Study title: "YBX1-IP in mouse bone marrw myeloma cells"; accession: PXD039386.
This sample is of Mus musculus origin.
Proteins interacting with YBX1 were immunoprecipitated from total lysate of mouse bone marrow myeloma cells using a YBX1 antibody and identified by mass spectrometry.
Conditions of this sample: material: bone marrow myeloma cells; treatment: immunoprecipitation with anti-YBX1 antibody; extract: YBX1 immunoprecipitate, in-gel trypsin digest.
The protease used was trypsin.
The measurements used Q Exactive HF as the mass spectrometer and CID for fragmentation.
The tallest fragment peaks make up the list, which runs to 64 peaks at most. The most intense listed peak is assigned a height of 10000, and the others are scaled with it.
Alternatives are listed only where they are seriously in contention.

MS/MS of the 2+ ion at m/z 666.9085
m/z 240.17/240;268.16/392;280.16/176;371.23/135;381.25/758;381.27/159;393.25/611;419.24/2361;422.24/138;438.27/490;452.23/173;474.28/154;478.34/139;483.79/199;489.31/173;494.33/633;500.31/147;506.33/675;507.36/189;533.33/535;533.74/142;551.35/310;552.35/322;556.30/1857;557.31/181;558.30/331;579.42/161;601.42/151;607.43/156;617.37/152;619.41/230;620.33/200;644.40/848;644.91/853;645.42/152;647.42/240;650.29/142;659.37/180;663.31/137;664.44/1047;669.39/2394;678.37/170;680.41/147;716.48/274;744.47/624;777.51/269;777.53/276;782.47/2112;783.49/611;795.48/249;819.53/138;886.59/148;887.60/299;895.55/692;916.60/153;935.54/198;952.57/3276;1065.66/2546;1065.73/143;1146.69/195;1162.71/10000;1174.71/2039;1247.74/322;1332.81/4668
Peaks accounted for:
240.17: a(2)
268.16: b(2)
381.25: b(3)
419.24: y(3)
438.27: b(4)
506.33: b(9)²⁺
533.33: y(9)²⁺
551.35: b(5)
556.30: y(4)
664.44: b(6)
669.39: y(5)
777.53: b(7)
782.47: y(6)
895.55: y(7)
935.54: y(8)-NH3
952.57: y(8)
1065.66: y(9)
1162.71: y(10)
1332.81: parent
Suggested sequence: [Carbamidomethyl]-LPLGLLLHPFR
Confidence: 85%
Elemental formula: C65H105N17O13
Calculated monoisotopic mass: 1331.8078 Da
Share of listed intensity explained: 72%
Taxon: Mus musculus